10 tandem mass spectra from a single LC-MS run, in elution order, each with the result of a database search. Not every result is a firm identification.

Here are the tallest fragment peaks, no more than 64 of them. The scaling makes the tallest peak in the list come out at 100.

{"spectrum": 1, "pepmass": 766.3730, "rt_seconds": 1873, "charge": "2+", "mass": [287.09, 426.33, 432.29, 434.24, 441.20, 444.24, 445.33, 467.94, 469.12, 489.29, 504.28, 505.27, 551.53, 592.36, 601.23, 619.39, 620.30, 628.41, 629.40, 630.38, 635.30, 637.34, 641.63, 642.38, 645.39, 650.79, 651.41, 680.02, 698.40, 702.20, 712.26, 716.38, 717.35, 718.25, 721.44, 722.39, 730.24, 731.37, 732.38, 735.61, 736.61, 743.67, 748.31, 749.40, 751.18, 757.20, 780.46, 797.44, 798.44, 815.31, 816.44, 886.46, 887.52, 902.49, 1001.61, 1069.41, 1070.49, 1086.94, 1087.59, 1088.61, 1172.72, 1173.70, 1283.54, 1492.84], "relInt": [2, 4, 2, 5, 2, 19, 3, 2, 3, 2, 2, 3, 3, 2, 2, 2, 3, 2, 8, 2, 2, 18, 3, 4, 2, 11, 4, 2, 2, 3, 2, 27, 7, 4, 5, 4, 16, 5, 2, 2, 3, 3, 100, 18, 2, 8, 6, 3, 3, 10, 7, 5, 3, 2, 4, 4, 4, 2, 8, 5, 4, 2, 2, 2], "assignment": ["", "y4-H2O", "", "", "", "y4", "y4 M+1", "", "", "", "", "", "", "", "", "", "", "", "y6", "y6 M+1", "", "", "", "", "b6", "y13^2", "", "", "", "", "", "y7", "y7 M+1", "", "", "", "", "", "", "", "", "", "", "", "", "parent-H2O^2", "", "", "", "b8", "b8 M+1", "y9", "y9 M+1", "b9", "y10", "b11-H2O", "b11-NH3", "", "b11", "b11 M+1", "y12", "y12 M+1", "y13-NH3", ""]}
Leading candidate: TEQGNDAVSGQPSIK isolated at M+1
Posterior probability: 95%
Molecular formula: C62H103N19O26
Source protein: Disulfide bond formation protein D (bdbD, O32218)

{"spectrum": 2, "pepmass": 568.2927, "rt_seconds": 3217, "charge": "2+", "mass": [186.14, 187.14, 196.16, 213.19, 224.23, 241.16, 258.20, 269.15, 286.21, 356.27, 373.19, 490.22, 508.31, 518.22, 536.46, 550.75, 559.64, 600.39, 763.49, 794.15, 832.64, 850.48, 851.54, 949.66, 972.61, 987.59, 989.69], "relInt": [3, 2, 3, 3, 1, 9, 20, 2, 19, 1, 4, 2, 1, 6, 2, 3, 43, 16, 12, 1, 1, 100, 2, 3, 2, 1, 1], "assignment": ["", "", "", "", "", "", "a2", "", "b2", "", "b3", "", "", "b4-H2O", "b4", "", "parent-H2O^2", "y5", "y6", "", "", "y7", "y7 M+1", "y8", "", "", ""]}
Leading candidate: WVSYPEQVK
Posterior probability: 99%
Molecular formula: C54H78N12O15
Source protein: Aspartate aminotransferase (aspB, P53001)

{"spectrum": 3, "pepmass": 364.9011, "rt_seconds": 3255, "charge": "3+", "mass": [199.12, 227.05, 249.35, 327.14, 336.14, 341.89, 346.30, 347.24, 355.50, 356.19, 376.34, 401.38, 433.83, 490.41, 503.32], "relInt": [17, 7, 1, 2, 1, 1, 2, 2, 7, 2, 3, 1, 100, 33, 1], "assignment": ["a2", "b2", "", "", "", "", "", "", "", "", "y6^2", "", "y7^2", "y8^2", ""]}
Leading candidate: LIDRPIRPL
Posterior probability: 99%
Molecular formula: C50H89N15O12
Source protein: Polyribonucleotide nucleotidyltransferase (pnp, P50849)

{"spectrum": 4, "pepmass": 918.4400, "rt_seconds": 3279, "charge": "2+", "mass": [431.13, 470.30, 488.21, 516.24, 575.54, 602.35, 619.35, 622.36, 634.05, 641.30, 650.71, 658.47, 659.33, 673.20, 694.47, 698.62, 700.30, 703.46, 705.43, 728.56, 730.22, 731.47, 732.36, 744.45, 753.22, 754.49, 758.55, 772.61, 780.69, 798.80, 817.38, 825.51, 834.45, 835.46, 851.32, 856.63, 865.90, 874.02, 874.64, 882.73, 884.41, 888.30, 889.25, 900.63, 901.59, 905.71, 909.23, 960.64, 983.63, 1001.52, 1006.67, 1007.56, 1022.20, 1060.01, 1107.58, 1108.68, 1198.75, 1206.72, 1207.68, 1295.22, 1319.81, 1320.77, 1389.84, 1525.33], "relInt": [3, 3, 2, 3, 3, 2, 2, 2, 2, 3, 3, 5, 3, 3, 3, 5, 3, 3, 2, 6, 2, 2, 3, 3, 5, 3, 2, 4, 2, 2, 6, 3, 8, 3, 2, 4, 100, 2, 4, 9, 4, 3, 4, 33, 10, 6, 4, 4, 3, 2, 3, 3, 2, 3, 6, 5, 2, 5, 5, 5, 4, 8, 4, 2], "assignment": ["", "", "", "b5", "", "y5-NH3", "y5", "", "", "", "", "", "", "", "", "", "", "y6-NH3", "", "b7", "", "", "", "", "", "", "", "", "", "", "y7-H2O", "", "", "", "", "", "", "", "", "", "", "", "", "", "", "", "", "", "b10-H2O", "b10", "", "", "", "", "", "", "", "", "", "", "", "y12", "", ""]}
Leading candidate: GMDIVIVTTAN[Deamidated]TDEEAR
Posterior probability: 40%
Alternatives: GMDIVIVTTANTDEEAR isolated at M+1 30%
The extra dalton could be deamidation or an isotope peak.

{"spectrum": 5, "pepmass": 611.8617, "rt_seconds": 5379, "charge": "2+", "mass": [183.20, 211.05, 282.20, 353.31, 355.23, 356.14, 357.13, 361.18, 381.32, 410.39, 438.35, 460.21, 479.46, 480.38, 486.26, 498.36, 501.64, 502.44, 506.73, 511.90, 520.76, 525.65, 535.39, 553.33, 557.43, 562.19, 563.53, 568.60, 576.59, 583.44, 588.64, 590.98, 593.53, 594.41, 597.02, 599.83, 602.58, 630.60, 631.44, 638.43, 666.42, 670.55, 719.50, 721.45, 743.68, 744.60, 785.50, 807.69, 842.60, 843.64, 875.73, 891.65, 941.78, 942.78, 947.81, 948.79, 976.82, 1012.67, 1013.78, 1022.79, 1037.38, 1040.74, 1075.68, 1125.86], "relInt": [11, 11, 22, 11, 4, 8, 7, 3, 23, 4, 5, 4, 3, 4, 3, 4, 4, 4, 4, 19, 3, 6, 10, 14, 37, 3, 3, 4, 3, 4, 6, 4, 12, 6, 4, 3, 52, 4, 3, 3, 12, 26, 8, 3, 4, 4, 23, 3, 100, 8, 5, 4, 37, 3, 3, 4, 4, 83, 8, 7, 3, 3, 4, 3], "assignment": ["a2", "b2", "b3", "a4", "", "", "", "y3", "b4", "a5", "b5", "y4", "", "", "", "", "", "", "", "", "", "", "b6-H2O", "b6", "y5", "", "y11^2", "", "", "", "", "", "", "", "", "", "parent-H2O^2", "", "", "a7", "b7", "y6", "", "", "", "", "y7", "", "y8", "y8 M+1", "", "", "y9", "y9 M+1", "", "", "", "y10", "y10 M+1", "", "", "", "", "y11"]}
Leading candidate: PIAVGDLPVSVR
Posterior probability: 99%
Molecular formula: C55H95N15O16
Source protein: Probable 6-phospho-beta-glucosidase (licH, P46320)

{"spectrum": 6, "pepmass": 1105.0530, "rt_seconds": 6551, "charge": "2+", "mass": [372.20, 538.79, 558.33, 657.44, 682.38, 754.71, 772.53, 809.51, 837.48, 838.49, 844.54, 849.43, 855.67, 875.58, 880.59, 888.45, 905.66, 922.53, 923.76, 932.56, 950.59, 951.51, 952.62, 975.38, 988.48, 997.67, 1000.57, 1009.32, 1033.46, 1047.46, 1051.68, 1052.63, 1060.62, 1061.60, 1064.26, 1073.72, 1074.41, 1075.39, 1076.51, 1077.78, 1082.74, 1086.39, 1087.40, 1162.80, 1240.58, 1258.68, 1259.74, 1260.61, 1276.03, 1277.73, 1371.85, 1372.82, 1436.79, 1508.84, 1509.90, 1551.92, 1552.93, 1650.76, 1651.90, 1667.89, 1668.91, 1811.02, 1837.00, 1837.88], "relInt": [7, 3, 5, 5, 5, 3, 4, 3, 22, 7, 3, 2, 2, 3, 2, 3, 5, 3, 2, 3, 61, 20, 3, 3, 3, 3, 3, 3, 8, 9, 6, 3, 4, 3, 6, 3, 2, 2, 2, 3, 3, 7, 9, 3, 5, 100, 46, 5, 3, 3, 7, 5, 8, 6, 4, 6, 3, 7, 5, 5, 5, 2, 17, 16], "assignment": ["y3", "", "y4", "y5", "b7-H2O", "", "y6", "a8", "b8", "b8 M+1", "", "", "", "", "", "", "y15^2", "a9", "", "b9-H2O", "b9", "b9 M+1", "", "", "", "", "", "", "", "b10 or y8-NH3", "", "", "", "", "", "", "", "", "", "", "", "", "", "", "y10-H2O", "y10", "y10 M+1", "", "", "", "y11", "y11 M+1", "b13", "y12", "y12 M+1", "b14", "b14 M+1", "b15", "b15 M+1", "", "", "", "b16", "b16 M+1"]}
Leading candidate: DALVATEHLPPYEDVWPQK isolated at M+1
Posterior probability: 99%
Molecular formula: C102H150N24O31
Source protein: Uncharacterized protein YitL (yitL, O06747)

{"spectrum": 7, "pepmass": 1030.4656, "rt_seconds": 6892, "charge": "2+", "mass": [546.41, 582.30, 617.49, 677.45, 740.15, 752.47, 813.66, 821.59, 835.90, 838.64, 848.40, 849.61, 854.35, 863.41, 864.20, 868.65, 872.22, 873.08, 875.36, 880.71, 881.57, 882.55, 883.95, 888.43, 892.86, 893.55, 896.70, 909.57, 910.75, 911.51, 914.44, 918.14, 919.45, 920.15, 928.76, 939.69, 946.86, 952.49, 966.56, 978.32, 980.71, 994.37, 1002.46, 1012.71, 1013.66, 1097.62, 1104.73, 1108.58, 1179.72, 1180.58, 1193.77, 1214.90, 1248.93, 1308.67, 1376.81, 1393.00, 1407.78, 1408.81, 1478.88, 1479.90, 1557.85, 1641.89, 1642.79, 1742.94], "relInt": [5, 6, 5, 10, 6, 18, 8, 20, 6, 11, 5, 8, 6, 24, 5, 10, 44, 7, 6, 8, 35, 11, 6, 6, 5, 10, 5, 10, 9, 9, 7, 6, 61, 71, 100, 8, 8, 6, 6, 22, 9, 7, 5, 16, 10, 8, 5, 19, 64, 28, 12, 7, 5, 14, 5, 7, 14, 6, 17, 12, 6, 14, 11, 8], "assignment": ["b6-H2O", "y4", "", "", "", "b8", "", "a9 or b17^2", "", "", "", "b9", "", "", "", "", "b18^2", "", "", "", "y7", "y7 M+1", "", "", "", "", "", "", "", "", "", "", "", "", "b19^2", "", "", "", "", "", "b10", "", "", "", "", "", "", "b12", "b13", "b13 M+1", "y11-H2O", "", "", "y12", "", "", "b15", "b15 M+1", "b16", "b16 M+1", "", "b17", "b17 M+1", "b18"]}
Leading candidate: ANSGHPGMPMGAAPMAYTLW
Posterior probability: 99%
Molecular formula: C91H134N24O25S3
Source protein: Transketolase (tkt, P45694)

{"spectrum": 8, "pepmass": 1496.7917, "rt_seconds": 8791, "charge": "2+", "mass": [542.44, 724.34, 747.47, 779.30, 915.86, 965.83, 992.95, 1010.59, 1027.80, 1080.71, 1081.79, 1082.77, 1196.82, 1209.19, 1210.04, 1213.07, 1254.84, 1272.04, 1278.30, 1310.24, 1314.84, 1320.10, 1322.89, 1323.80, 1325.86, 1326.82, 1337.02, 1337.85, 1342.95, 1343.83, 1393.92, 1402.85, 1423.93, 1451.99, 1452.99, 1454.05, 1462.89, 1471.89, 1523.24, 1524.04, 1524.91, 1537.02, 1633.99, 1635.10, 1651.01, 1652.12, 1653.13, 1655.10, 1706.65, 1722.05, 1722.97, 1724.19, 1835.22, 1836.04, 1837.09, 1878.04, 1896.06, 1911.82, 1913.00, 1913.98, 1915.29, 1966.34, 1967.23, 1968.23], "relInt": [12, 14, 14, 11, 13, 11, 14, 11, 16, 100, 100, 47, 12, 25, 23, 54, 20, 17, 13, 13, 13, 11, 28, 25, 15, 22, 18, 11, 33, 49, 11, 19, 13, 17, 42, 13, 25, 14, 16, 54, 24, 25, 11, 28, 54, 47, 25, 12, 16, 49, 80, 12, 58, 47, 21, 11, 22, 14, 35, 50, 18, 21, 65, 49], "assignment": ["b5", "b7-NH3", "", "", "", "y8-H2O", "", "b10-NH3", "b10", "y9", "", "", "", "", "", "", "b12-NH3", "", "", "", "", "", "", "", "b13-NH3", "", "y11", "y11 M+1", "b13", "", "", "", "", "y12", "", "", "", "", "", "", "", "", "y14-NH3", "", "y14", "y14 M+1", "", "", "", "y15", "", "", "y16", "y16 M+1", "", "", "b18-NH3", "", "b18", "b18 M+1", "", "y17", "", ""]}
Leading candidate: NNILSQASQAMLAQAN[Deamidated]QQPQNVLQLLR
Posterior probability: 40%
Alternatives: NNILSQASQAMLAQANQQ[Deamidated]PQNVLQLLR 15%; NNILSQASQAMLAQANQ[Deamidated]QPQNVLQLLR 15%; NNILSQASQAMLAQANQQPQN[Deamidated]VLQLLR 10%
These differ only in where the modification sits.

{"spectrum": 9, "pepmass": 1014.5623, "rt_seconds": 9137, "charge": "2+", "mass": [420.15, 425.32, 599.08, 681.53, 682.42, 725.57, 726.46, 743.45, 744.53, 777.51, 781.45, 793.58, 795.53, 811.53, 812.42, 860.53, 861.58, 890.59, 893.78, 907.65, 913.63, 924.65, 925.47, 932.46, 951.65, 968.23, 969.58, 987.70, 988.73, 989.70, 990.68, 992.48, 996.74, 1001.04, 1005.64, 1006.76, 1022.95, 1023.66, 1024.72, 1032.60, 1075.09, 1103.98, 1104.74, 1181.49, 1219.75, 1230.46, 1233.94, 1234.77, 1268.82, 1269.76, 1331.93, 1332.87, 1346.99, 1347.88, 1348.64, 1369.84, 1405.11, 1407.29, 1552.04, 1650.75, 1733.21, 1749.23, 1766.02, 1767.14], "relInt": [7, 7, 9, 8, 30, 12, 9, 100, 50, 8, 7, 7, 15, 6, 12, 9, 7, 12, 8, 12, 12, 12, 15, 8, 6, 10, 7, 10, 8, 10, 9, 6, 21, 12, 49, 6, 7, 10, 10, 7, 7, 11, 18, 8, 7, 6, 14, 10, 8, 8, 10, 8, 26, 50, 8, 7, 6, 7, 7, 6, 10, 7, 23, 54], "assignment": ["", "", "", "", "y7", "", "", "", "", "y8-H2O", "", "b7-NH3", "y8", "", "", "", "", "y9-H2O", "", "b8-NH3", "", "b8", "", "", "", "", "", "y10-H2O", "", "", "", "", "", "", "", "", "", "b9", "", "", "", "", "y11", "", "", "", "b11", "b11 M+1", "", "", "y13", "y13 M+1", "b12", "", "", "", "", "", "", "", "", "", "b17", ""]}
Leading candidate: LLVNEQLNVPLIGFSGAPF
Posterior probability: 90%
Molecular formula: C96H150N22O26
Source protein: Uroporphyrinogen decarboxylase (hemE, P32395)

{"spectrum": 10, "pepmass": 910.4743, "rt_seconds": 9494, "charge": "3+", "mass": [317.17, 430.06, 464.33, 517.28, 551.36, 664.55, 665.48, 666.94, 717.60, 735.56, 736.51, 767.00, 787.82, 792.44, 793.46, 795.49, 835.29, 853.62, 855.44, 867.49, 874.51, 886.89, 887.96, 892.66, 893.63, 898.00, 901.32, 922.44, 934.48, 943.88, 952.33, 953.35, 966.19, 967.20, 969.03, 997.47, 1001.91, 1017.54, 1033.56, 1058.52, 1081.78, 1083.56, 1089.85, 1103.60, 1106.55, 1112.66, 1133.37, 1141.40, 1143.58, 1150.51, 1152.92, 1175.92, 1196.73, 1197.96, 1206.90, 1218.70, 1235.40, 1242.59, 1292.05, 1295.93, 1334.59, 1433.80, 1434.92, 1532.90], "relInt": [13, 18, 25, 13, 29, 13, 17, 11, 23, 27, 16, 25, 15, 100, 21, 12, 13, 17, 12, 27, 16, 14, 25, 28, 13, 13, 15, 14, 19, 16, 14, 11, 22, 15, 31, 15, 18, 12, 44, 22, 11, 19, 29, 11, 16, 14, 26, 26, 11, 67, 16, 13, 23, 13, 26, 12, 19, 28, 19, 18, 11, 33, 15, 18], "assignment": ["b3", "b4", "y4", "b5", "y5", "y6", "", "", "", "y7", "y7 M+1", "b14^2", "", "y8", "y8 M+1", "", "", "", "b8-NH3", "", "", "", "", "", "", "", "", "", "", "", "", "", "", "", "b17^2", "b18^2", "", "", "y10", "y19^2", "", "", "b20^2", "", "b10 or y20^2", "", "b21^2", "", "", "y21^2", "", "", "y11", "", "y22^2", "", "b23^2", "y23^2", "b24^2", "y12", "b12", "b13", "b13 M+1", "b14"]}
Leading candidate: NMAISPEEAYDLVVYQIGALSGFLK isolated at M+1
Posterior probability: 90%
Molecular formula: C125H194N28O38S
Source protein: 5-oxoprolinase subunit A (pxpA, P42963)

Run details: The sample is from Bacillus subtilis subsp. subtilis str. 168. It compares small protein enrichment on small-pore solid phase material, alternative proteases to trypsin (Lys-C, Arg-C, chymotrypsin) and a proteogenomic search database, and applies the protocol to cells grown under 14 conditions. Sample details: strain: 168 trp+; material: cells; extract: trypsin digest; method: LTQ Orbitrap Elite, CID. The proteins underwent trypsin digestion. Fragmentation | CID. Fragment masses are of low resolution, good to about 0.5 m/z.